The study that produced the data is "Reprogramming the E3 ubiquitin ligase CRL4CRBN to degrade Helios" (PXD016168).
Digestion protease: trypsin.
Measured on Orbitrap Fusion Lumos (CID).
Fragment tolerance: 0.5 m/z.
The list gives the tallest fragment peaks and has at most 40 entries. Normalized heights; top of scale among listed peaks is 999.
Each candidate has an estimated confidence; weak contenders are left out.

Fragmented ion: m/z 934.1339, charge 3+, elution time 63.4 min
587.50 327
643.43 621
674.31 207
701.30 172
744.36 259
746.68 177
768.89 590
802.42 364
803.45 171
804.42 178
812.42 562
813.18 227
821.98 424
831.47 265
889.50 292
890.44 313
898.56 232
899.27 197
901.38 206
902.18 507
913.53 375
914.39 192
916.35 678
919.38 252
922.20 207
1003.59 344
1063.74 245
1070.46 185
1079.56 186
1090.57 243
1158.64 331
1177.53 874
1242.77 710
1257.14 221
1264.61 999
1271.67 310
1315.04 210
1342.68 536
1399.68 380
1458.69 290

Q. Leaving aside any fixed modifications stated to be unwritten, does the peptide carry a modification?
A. Yes, namely a TMT 6/10/11-plex tag on the N-terminus.

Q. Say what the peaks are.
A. y5 = 643.43, y6 = 744.36, y7 = 831.47, y9 = 1003.59, y10 = 1090.57, y11 = 1177.53, y12 = 1264.61, y13²⁺ = 701.30, y14 = 1458.69, y16²⁺ = 821.98, y25²⁺ = 1242.77, b6 = 802.42, b7 = 889.50, b10 = 1158.64, b11 = 1271.67, b12 = 1342.68, b13 = 1399.68, b14²⁺ = 768.89, b15²⁺ = 812.42, b17²⁺ = 899.27, b21²⁺ = 1079.56, b24²⁺ = 1257.14, b17-H2O²⁺ = 890.44, b21-H2O²⁺ = 1070.46, b6 M+1 = 803.45

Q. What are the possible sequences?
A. (tmt)-SPSSTLSGPDLAGHSSSATSTPEELR
Confidence in the match: confident, 99%
Other contenders: none close